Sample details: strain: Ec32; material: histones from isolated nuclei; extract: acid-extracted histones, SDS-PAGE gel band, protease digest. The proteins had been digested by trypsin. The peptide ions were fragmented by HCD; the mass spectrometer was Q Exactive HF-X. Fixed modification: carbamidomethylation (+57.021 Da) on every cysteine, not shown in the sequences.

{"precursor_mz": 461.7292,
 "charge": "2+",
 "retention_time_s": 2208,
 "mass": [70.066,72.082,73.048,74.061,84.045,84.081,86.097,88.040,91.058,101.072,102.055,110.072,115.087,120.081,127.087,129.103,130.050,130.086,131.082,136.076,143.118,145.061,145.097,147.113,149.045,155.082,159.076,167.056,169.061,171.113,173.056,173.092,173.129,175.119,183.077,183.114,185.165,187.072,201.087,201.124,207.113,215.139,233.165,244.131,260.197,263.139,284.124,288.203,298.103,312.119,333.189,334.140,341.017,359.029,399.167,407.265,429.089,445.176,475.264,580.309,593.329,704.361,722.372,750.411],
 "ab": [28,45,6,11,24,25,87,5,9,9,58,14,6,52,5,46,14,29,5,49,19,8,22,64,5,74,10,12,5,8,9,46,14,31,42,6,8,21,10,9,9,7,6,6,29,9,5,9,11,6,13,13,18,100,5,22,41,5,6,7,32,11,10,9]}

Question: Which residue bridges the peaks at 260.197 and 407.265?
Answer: The difference is 147.068, which corresponds to phenylalanine (F), residue mass 147.068.

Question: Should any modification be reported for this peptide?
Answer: No.

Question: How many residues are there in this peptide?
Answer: It has 8 residues.

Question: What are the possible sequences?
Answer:
- EAEGEFLK	0.99

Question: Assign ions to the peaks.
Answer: 147.11 is y1, 260.20 is y2, 407.27 is y3, 593.33 is y5, 722.37 is y6, 201.09 is b2, 129.10 is y1-H2O, 130.09 is y1-NH3, 704.36 is y6-H2O, 183.08 is b2-H2O, 312.12 is b3-H2O, 102.06 is a1, 173.09 is a2, 334.14 is int. GEF, 84.05 is imm(E-H2O), 84.08 is imm(K-NH3), 86.10 is imm(L/I), 120.08 is imm(F)

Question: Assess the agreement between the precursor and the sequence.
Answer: The calculated m/z is 461.7295, so the error is -0.6 ppm.